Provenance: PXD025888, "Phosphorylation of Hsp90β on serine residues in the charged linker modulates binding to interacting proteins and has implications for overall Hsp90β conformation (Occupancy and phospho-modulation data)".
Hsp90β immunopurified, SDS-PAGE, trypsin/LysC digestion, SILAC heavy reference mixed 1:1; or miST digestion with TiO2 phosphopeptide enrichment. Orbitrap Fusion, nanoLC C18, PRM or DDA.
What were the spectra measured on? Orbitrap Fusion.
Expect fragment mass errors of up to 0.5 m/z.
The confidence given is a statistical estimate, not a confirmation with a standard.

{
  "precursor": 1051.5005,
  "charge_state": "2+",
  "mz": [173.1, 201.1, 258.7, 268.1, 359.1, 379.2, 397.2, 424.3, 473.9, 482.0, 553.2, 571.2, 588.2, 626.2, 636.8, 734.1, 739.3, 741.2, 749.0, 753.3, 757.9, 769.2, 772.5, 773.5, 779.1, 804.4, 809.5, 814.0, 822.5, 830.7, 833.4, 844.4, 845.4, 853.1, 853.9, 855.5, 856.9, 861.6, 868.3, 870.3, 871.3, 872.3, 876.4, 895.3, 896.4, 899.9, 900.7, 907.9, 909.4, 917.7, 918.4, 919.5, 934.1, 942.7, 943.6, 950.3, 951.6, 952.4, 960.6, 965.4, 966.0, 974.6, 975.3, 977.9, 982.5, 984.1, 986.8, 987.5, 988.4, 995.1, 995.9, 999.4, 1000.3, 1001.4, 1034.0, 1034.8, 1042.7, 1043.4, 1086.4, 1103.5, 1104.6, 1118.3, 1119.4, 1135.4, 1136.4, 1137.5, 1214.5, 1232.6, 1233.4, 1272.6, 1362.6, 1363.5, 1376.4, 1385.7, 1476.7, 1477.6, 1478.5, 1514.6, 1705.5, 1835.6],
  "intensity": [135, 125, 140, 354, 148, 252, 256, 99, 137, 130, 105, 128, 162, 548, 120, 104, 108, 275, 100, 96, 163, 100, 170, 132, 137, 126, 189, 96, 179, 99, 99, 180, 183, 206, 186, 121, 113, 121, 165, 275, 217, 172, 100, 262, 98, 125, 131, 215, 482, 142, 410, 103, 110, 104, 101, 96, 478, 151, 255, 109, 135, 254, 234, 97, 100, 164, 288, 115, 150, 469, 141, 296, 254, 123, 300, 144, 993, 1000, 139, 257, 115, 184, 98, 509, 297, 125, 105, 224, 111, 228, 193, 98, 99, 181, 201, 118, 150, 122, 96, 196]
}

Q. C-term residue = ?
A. Lysine (K)

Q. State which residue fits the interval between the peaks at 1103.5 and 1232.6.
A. The interval measures 129.1 and matches glutamate (E), residue mass 129.0.

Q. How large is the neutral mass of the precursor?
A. 2100.986 Da; that is (m/z − 1.00728) times 2.

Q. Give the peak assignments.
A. 268.1 = y2 +IK[Label:13C(6)15N(2)]; 397.2 = y3 +E; 626.2 = y5 +ND; 741.2 = y6 +D; 870.3 = y7 +E; 999.4 = y8 +E; 1135.4 = y9 +K[Label:13C(6)15N(2)]; 1385.7 = y11 +NK[Label:13C(6)15N(2)]; 1514.6 = y12 +E; 757.9 = y12++; 822.5 = y13++ +E; 907.9 = y15++ +GN; 951.6 = y16++ +S; 995.1 = y17++ +S; 201.1 = b2 +LS; 588.2 = b6; 1103.5 = b10; 1232.6 = b11 +E; 1476.7 = b13 +ED; 1705.5 = b15 +ND; 918.4 = b16++ +E; 379.2 = y3-H2O; 571.2 = b6-NH3; 950.3 = b9-NH3; 1086.4 = b10-NH3; 1214.5 = b11-H2O; 173.1 = a2; 1042.7 = parent-H2O++; 1043.4 = parent-NH3++; 1104.6 = b10 isotope; 1136.4 = y9 isotope; 1477.6 = b13 isotope

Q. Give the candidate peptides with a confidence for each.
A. LSSGNEENK[Label:13C(6)15N(2)]K[Label:13C(6)15N(2)]EEDNDEIK[Label:13C(6)15N(2)]
Chance of being right: 0.99
Could also be: none